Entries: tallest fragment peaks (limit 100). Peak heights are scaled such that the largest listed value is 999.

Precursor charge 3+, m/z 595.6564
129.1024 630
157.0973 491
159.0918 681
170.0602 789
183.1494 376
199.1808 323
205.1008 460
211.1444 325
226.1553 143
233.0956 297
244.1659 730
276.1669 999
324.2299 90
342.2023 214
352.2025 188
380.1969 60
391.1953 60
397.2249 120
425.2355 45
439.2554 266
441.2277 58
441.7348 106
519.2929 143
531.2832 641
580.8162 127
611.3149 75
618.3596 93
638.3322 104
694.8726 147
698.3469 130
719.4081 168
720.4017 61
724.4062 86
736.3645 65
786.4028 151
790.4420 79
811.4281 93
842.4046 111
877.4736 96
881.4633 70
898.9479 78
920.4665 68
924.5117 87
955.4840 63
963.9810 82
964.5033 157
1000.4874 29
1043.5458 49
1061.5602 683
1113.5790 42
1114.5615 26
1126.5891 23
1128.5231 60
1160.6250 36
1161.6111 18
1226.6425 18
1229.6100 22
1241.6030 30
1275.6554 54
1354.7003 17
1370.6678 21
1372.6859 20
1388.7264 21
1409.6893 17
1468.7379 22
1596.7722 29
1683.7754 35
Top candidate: WPLLDVPSSATVKDTR (confidence 0.99)
PTMs: none | Theoretical neutral mass: 1783.9468 Da | Explained intensity: 44% | Backbone bonds with an ion: 12 of 15 | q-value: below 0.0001
Labelled peaks:
- 159.0918: imm W
- 276.1669: y2
- 324.2299: int PLL
- 342.2023: int LLD
- 391.1953: y3
- 397.2249: b3
- 439.2554: int PLLD
- 519.2929: y4
- 531.2832: y10²⁺
- 580.8162: y11²⁺
- 618.3596: y5
- 638.3322: y12²⁺
- 694.8726: y13²⁺
- 719.4081: y6
- 724.4062: b6
- 790.4420: y7
- 877.4736: y8
- 964.5033: y9
- 1043.5458: y10-H2O
- 1061.5602: y10
- 1160.6250: y11
- 1275.6554: y12
- 1388.7264: y13

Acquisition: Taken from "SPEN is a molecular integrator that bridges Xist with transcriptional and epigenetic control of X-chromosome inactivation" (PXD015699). The sample comes from Mus musculus. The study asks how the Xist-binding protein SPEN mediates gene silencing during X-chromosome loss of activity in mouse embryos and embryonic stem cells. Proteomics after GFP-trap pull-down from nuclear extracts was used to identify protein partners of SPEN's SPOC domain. Conditions of this sample: material: nuclear extract; extract: GFP-trap immunoprecipitate. Proteins were cut into peptides with trypsin. Instrument: Q Exactive HF-X, HCD.